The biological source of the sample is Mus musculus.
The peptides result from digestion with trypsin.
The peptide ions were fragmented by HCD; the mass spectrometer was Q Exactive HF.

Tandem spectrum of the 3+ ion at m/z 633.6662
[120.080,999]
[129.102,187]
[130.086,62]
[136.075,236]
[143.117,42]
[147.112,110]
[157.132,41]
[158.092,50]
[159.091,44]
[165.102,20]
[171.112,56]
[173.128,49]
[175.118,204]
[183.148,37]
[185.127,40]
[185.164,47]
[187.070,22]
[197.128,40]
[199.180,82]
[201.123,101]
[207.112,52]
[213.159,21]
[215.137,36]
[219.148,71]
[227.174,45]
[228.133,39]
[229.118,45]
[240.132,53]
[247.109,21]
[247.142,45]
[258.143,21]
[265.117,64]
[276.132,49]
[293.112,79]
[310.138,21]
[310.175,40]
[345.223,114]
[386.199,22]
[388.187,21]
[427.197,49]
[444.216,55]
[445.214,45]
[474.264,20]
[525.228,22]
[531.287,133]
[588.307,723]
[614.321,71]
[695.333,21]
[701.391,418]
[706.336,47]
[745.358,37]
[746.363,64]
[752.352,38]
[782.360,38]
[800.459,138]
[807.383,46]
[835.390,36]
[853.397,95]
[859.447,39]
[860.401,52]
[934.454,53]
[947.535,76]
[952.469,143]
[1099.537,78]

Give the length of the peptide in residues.
Its length is 20 residues.

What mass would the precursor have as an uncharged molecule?
Mass (neutral) 1897.977 Da, computed as (m/z − 1.00728) × 3.

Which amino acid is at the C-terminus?
The residue is arginine (R).

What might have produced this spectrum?
LSGPPDASGAVFVLGGEGLR, probability 0.99

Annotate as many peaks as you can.
F immonium 120.08 | internal-AV-CO 143.12 | y1-NH3 158.09 | internal-AV 171.11 | a2 173.13 | y1 175.12 | internal-VL-CO 185.16 | internal-DA 187.07 | b2 201.12 | internal-VL 213.16 | internal-VF-CO 219.15 | internal-GAV 228.13 | b3-H2O 240.13 | internal-VF 247.14 | b3 258.14 | internal-PPD 310.14 | y3 345.22 | y4 474.26 | internal-PPDASG 525.23 | y5 531.29 | y6 588.31 | y7 701.39 | b9 782.36 | y8 800.46 | b10-H2O 835.39 | b10 853.40 | b11-H2O 934.45 | y9 947.54 | b11 952.47 | b12 1099.54

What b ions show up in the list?
b2, b3, b9, b10, b11 and b12.

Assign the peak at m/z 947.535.
m/z 947.535 is labelled y9, which refers to the last 9 residues (FVLGGEGLR), charge 1+.

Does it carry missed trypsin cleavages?
No missed sites.